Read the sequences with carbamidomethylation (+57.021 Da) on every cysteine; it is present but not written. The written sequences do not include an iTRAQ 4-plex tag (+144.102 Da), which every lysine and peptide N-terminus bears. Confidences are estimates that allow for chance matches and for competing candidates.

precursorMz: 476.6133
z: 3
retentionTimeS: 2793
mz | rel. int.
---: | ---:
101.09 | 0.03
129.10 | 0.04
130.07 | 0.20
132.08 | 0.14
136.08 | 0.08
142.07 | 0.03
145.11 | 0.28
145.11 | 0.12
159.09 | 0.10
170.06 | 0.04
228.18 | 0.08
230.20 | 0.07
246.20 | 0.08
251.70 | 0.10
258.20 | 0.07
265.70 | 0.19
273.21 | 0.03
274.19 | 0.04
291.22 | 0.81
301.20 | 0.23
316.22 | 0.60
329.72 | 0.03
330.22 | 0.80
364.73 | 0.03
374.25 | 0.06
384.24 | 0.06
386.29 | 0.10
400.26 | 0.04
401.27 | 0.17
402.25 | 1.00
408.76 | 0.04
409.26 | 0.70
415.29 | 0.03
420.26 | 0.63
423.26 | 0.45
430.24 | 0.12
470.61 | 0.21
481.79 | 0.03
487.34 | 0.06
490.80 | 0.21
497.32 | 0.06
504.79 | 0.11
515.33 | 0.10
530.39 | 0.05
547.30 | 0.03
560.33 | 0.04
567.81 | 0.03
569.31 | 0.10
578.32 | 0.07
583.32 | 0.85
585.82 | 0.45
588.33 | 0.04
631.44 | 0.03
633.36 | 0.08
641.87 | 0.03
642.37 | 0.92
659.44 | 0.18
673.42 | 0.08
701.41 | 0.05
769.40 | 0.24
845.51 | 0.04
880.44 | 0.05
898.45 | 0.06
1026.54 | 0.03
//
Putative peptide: IKEWYEK
ID confidence: 99%
Formula: C60[13C]9H106N13[15N]3O16; Calculated mass: 1426.8186 Da; Matched intensity: 57%; Cleavages seen: 6 of 6; Protein: Keratin, type I cytoskeletal 10 (KRT10, P13645); Observed mass: 1426.818 Da
Ions assigned: y1 291.22 | y2 420.26 | y3 583.32 | y4 769.40 | y5 898.45 | y6^2 585.82 | b1 258.20 | b2 530.39 | b2^2 265.70 | b3 659.44 | b3^2 330.22 | b4 845.51 | b4^2 423.26 | b5^2 504.79 | b6^2 569.31 | y1-18 273.21 | y1-17 274.19 | y2-18 402.25 | y5-18 880.44 | a1 230.20 | a3 631.44 | precursor-18^3 470.61 | internal KEW 588.33 | immonium Y 136.08 | immonium W 159.09

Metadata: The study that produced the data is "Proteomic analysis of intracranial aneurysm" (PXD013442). Sample species: Homo sapiens. Sample conditions: material: brain vessel tissue; groups in itraq mix: control and three intracranial aneurysm subgroups (pooled). Digestion protease: trypsin. Spectra were recorded on LTQ Orbitrap using HCD fragmentation.